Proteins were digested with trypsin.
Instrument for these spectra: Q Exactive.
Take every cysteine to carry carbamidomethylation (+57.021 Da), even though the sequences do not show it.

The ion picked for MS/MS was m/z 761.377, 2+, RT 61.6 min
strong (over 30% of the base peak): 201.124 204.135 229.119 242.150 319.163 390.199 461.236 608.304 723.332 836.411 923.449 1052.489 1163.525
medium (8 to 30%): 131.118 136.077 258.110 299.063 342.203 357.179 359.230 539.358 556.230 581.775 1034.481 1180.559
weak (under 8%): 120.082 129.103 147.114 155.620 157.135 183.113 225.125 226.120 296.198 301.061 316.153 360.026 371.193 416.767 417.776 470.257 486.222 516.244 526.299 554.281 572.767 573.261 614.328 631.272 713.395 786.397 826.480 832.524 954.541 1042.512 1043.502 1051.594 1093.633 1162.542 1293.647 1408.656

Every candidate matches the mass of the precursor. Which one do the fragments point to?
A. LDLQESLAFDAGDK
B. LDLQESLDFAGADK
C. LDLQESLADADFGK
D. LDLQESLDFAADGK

Choice D (LDLQESLDFAADGK).

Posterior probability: 99%
Assignments: 120.082: F immonium, 129.103: y1-H2O, 147.114: y1, 201.124: a2, 204.135: y2, 229.119: b2, 242.150: internal LQ, 258.110: internal QE, 316.153: internal SLD, 319.163: y3, 342.203: b3, 357.179: internal DLQ, 371.193: internal LQE, 390.199: y4, 461.236: y5, 470.257: b4, 486.222: internal DLQE, 581.775: y11-H2O++, 608.304: y6, 723.332: y7, 836.411: y8, 923.449: y9, 1034.481: y10-H2O, 1043.502: b9-H2O, 1052.489: y10, 1162.542: y11-H2O, 1163.525: y11-NH3, 1180.559: y11, 1293.647: y12, 1408.656: y13